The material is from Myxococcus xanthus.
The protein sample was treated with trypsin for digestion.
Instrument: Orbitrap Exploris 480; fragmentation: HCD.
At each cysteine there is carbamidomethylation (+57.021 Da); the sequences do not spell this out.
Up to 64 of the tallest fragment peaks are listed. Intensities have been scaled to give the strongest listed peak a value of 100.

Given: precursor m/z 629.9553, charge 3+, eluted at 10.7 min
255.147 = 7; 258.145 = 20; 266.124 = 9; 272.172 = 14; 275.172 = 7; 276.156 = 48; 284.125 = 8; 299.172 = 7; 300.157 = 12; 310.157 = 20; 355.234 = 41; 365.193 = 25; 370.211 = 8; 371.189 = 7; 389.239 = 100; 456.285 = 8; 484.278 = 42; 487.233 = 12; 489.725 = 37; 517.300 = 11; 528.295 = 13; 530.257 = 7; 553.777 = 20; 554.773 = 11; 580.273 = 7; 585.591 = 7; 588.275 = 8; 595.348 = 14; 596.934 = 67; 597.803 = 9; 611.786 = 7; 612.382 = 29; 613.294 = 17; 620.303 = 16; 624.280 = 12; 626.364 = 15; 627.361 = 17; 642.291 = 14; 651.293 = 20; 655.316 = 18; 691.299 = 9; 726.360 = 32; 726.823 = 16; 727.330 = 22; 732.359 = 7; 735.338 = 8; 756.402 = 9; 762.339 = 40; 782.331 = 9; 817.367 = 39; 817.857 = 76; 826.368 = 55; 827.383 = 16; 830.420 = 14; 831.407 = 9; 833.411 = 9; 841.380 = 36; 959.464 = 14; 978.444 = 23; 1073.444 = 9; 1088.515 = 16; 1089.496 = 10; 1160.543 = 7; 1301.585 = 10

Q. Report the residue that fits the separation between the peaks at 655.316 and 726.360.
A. The match is alanine (A): gap 71.044, residue mass 71.037.

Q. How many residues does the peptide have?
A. Peptide length = 16 residues.

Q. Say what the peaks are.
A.
y2 +PR	272.172
y5 +GYY	655.316
y6 +A	726.360
y7 +D	841.380
y8 +H	978.444
y8^2	489.725
y9^2 +K	553.777
y11^2 +CD	691.299
y12^2 +A	726.823
y13^2 +A	762.339
y14^2 +Q	826.368
y15^3 +H	596.934
b3 +VHQ	365.193
b7	782.331
b13^2	727.330
y2-NH3	255.147
y9-H2O	1088.515
y9-NH3	1089.496
y14-H2O^2	817.367
y14-NH3^2	817.857
precursor-NH3^3	624.280
int HQ	266.124

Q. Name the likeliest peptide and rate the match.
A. VHQAACDKHDAGYYPR
Posterior probability: 0.99
Close rivals: none close